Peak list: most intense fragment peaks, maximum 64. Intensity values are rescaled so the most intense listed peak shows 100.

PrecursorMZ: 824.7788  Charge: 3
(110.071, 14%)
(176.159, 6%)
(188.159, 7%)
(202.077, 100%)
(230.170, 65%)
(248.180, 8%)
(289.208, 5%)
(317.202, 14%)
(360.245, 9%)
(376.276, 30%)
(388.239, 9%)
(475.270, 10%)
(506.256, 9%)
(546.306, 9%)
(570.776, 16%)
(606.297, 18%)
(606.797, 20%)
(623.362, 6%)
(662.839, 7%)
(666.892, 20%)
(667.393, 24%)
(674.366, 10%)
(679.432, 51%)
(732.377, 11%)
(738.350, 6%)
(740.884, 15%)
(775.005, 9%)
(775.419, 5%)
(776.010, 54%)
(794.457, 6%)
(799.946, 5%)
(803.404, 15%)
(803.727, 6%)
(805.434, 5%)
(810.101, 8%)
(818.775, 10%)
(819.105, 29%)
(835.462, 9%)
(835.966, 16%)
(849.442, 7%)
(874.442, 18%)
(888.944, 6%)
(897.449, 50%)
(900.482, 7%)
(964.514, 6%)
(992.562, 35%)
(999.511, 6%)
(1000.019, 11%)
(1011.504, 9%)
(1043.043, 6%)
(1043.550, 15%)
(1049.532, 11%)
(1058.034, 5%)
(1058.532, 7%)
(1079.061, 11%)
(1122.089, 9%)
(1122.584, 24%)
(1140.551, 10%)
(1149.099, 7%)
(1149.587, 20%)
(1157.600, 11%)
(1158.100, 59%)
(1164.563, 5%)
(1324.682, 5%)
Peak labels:
- 376.276: y1 +K(+229.16)
- 679.432: y4 +FGV
- 794.457: y5 +D
- 992.562: y7 +PT
- 666.892: y10++ +AIR
- 799.946: y12++ +HE
- 835.462: y13++ +A
- 1043.043: y17++
- 317.202: b1 +(+229.16)-S
- 388.239: b2 +A
- 475.270: b3 +S
- 546.306: b4 +A
- 674.366: b5 +Q
- 803.404: b6 +E
- 874.442: b7 +A
- 1011.504: b8 +H
- 506.256: b8++
- 1140.551: b9 +E
- 570.776: b9++
- 606.297: b10++ +A
- 1324.682: b11 +I
- 662.839: b11++
- 740.884: b12++ +R
- 897.449: b15++ +PTD
- 732.377: b12-NH3++
- 888.944: b15-NH3++
- 289.208: a1
- 360.245: a2
- 818.775: parent-H2O+++
- 819.105: parent-NH3+++
- 110.071: imm H
- 230.170: whole tag
- 606.797: b10++ isotope
- 667.393: y10++ isotope
- 835.966: y13++ isotope
Candidate: (+229.16)-SASAQEAHEAIRPTDFGVK(+229.16)
ID confidence: very high, 99%
PTMs: a TMT 6/10/11-plex tag on the N-terminus and a TMT 6/10/11-plex tag on K19
Molecular formula: C102[13C]8H176N28[15N]2O34
Calculated monoisotopic mass: 2471.3174 Da
Precursor mass error: -1.2 ppm
Backbone bonds with an ion: 15 of 18
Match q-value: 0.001
Protein match: DNA topoisomerase 1 (topA, A0AAD0YXC6)
Neutral mass: 2471.315 Da
Order taken from the database: P13-T14, F16-V18

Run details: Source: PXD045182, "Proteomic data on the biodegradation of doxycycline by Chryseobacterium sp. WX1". Species sampled: Chryseobacterium sp. P567. Recorded for this sample: strain: WX1; material: cells; time: 24 h; medium: doxycycline degradation medium. The digesting enzyme was trypsin. The instrument was Orbitrap Exploris 480, and the fragmentation method was HCD.